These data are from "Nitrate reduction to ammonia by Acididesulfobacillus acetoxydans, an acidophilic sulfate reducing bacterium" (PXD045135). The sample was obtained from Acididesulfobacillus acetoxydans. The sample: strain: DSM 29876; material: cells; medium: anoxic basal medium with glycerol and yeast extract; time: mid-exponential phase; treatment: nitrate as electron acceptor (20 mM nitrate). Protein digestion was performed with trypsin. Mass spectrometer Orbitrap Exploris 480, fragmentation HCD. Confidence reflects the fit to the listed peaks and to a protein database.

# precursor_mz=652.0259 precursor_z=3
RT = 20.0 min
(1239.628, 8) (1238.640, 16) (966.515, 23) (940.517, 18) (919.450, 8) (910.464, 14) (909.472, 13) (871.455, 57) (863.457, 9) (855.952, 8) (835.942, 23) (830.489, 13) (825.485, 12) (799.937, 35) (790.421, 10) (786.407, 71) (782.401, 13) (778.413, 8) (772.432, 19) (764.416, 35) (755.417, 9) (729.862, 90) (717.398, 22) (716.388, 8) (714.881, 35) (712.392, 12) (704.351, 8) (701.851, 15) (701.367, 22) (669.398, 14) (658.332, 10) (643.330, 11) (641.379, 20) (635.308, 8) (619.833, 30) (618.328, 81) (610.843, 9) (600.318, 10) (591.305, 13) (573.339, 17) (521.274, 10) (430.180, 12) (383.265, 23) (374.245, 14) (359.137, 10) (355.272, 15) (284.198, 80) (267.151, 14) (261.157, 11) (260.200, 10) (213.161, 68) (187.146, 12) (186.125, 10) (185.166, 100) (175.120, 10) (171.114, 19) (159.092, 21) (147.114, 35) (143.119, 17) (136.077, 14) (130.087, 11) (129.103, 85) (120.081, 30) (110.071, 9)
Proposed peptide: VIAVLGYGSQGHAQAQNLK
Est. probability: 0.99
Mods: none
Bonds covered: 12 of 18
Species: Acididesulfobacillus acetoxydans
Residues whose order the peaks leave open: V1-I2, G6-Y7, S9-Q10, G11-H12, A13-Q14, A15-Q16
Labelled peaks: 147.114 (y1), 260.200 (y2), 374.245 (y3), 573.339 (y5), 772.432 (y7), 966.515 (y9), 591.305 (y11^2+), 1238.640 (y12), 729.862 (y14^2+), 786.407 (y15^2+), 835.942 (y16^2+), 871.455 (y17^2+), 213.161 (b2), 284.198 (b3), 383.265 (b4), 129.103 (y1-18), 130.087 (y1-17), 755.417 (y7-17), 618.328 (b13-18^2+), 782.401 (b16-17^2+), 185.166 (a2), 355.272 (a4), 143.119 (internal AV-28), 171.114 (internal AV), 110.071 (imm H), 136.077 (imm Y)
Further peaks fit a co-eluting peptide: KVQQDIIDGKIVPPYNK (3+, m/z 652.37): 261.157 (y2), 521.274 (y4), 717.398 (y6), 825.485 (b7), 940.517 (b8)